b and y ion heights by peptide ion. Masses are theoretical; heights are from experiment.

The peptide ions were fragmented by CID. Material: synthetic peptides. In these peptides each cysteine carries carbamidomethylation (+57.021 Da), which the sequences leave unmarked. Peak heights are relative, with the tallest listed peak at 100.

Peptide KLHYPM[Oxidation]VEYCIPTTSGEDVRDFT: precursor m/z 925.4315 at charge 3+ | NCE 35
379.245(1) [b3]
507.758(1) [b8^2]
538.262(6) [y4]
542.309(6) [b4]
589.289(5) [b9^2]
637.330(16) [y5]
639.361(2) [b5]
662.804(28) [y12^2]
669.305(26) [b10^2]
719.346(6) [y13^2]
725.846(100) [b11^2]
752.357(5) [y6]
774.373(6) [b12^2]
786.397(1) [b6]
799.362(2) [y14^2]
824.897(8) [b13^2]
875.421(15) [b14^2]
881.400(10) [y7]
938.421(14) [y8]
947.447(3) [b16^2]
1011.969(5) [b17^2]
1014.508(5) [b8]
1025.453(15) [y9]
1069.482(14) [b18^2]
1116.993(9) [y19^2]
1119.016(13) [b19^2]
1126.501(10) [y10]
1177.571(4) [b9]
1197.067(4) [b20^2]
1198.525(4) [y20^2]
1227.549(5) [y11]
1254.580(5) [b21^2]
1324.602(71) [y12]
1328.115(4) [b22^2]
1337.602(3) [b10]
1437.686(2) [y13]
1450.686(26) [b11]

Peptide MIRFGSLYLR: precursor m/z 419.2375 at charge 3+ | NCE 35
175.119(7) [y1]
201.120(3) [b3^2]
226.137(11) [y3^2]
245.132(8) [b2]
282.679(14) [y4^2]
288.203(29) [y2]
303.165(3) [b5^2]
326.195(3) [y5^2]
346.681(12) [b6^2]
401.233(9) [b3]
403.223(100) [b7^2]
428.240(2) [y7^2]
451.266(88) [y3]
484.755(5) [b8^2]
506.290(81) [y8^2]
541.297(1) [b9^2]
548.301(1) [b4]
562.832(100) [y9^2]
564.350(17) [y4]
605.323(6) [b5]
651.382(3) [y5]
692.355(26) [b6]
805.439(9) [b7]
855.472(2) [y7]

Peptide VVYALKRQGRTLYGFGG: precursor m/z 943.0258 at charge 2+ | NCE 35
280.129(3) [y3]
337.151(3) [y4]
362.207(29) [b3]
433.245(26) [b4]
435.727(2) [y8^2]
479.795(2) [b8^2]
500.214(12) [y5]
528.267(7) [y10^2]
546.329(17) [b5]
586.357(53) [b10^2]
606.318(14) [y11^2]
613.298(9) [y6]
636.880(14) [b11^2]
670.365(29) [y12^2]
674.424(14) [b6]
693.422(26) [b12^2]
714.346(10) [y7]
726.907(12) [y13^2]
762.426(16) [y14^2]
774.954(36) [b13^2]
803.465(22) [b14^2]
830.525(45) [b7]
843.957(34) [y15^2]
870.447(26) [y8]
876.999(24) [b15^2]
893.492(19) [y16^2]
905.510(72) [b16^2]
927.468(64) [y9]
958.583(12) [b8]
1015.605(16) [b9]
1055.527(100) [y10]
1171.706(21) [b10]
1211.628(28) [y11]
1272.754(3) [b11]
1339.723(5) [y12]
1452.807(3) [y13]
1523.844(2) [y14]
1686.907(3) [y15]

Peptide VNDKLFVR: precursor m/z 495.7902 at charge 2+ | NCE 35
175.119(14) [y1]
214.119(12) [b2]
274.187(11) [y2]
329.146(17) [b3]
331.721(14) [y5^2]
359.200(2) [b6^2]
389.235(22) [y6^2]
421.256(68) [y3]
446.256(100) [y7^2]
457.241(9) [b4]
534.340(81) [y4]
570.325(18) [b5]
662.435(38) [y5]
717.393(7) [b6]
777.462(52) [y6]
816.461(12) [b7]
891.505(5) [y7]

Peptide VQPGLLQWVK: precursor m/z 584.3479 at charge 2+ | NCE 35
228.134(26) [b2]
470.784(75) [y8^2]
495.293(2) [b5]
534.814(2) [y9^2]
560.319(2) [y4]
608.377(1) [b6]
673.403(3) [y5]
940.561(100) [y8]
1021.583(2) [b9]

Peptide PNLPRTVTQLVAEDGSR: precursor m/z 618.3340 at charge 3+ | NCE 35
212.103(9) [b2]
262.151(2) [y2]
317.643(1) [y6^2]
319.172(12) [y3]
325.187(12) [b3]
340.198(2) [b6^2]
367.177(5) [y7^2]
389.732(3) [b7^2]
423.719(3) [y8^2]
434.199(13) [y4]
440.256(6) [b8^2]
487.749(7) [y9^2]
504.285(42) [b9^2]
538.273(7) [y10^2]
560.827(100) [b10^2]
563.242(35) [y5]
578.341(5) [b5]
587.807(8) [y11^2]
610.362(61) [b11^2]
634.279(85) [y6]
638.331(3) [y12^2]
645.880(23) [b12^2]
679.389(1) [b6]
710.401(10) [b13^2]
716.381(3) [y13^2]
733.348(49) [y7]
764.908(44) [y14^2]
767.915(11) [b14^2]
778.457(4) [b7]
796.426(10) [b15^2]
821.450(23) [y15^2]
839.942(13) [b16^2]
846.432(12) [y8]
878.471(10) [y16^2]
879.505(13) [b8]
974.490(3) [y9]
1007.563(9) [b9]
1075.538(1) [y10]
1120.647(6) [b10]

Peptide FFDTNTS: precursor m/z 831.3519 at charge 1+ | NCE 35
295.144(4) [b2]
321.140(1) [y3]
410.171(11) [b3]
422.188(5) [y4]
511.219(30) [b4]
537.215(10) [y5]
625.262(57) [b5]
726.309(100) [b6]

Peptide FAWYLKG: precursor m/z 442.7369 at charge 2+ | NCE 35
204.134(5) [y2]
219.113(35) [b2]
317.218(6) [y3]
333.684(11) [y5^2]
405.192(23) [b3]
480.282(22) [y4]
568.255(3) [b4]
666.361(100) [y5]
681.340(44) [b5]
737.398(8) [y6]

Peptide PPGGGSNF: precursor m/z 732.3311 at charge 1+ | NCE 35
252.134(2) [b3]
280.129(3) [y2]
309.156(3) [b4]
366.177(4) [b5]
367.161(1) [y3]
424.183(1) [y4]
453.209(15) [b6]
481.204(3) [y5]
538.226(6) [y6]
567.252(15) [b7]
635.278(100) [y7]

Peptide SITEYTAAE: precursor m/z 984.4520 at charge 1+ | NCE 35
391.182(2) [y4]
554.246(15) [y5]
594.277(12) [b5]
683.288(5) [y6]
695.325(22) [b6]
766.362(65) [b7]
784.336(20) [y7]
837.399(100) [b8]

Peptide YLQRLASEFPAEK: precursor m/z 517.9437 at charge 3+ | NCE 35
222.626(2) [y4^2]
277.155(15) [b2]
296.160(1) [y5^2]
337.703(4) [b5^2]
360.682(3) [y6^2]
373.221(13) [b6^2]
404.198(7) [y7^2]
405.213(3) [b3]
416.737(3) [b7^2]
439.716(1) [y8^2]
444.245(17) [y4]
481.259(7) [b8^2]
496.258(9) [y9^2]
554.793(4) [b9^2]
561.314(2) [b4]
574.309(8) [y10^2]
591.314(16) [y5]
603.319(2) [b10^2]
638.838(100) [b11^2]
674.398(2) [b5]
694.880(7) [y12^2]
703.359(4) [b12^2]
720.356(7) [y6]
745.436(8) [b6]
807.388(25) [y7]
832.468(2) [b7]
878.425(6) [y8]
961.510(2) [b8]
1108.579(1) [b9]

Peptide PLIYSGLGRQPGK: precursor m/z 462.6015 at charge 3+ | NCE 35
211.144(15) [b2]
301.187(2) [y3]
324.228(5) [b3]
406.741(3) [y8^2]
450.257(7) [y9^2]
531.788(19) [y10^2]
543.309(2) [b10^2]
588.330(100) [y11^2]
620.346(2) [b12^2]
631.345(2) [b6]
642.368(3) [y6]
644.872(33) [y12^2]
899.506(1) [y9]

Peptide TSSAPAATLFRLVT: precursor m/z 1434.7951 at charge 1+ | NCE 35
488.319(1) [y4]
586.283(3) [b7]
635.388(2) [y5]
687.331(1) [b8]
748.472(5) [y6]
800.415(2) [b9]
849.519(3) [y7]
920.556(4) [y8]
947.483(3) [b10]
991.594(1) [y9]
1088.646(21) [y10]
1103.584(41) [b11]
1159.683(17) [y11]
1216.668(25) [b12]
1246.715(15) [y12]
1315.737(100) [b13]
1333.747(52) [y13]